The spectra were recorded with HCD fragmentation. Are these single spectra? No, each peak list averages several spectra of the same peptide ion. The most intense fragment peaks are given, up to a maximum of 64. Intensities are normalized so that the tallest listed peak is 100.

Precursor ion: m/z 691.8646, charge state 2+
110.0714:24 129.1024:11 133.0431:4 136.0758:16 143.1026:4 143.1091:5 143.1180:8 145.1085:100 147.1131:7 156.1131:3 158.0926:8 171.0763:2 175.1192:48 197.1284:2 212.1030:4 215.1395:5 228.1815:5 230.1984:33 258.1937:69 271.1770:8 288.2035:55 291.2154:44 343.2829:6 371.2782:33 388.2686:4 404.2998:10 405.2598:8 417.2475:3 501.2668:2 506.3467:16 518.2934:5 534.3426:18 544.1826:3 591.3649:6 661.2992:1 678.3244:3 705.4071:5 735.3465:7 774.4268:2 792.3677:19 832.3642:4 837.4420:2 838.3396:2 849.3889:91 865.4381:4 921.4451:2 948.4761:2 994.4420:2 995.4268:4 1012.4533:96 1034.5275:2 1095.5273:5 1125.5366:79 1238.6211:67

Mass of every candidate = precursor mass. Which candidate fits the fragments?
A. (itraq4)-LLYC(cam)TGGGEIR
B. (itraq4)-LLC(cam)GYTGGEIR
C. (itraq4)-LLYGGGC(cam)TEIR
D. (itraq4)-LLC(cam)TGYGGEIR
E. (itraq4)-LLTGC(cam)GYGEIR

Pick C, (itraq4)-LLYGGGC(cam)TEIR.

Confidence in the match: almost certain
Marked peaks: immonium C(cam) (133.0431), immonium Y (136.0758), whole tag (145.1085), y1-NH3 (158.0926), y1 (175.1192), a1 (230.1984), b1 (258.1937), y2-NH3 (271.1770), y2 (288.2035), a2 (343.2829), b2 (371.2782), y3 (417.2475), y4-NH3 (501.2668), a3 (506.3467), y4 (518.2934), b3 (534.3426), b4 (591.3649), y5-NH3 (661.2992), y5 (678.3244), b6 (705.4071), y6 (735.3465), y7 (792.3677), y8-NH3 (832.3642), a7 (837.4420), y8 (849.3889), b7 (865.4381), b8-H2O (948.4761), y9-H2O (994.4420), y9-NH3 (995.4268), y9 (1012.4533), b9 (1095.5273), y10 (1125.5366)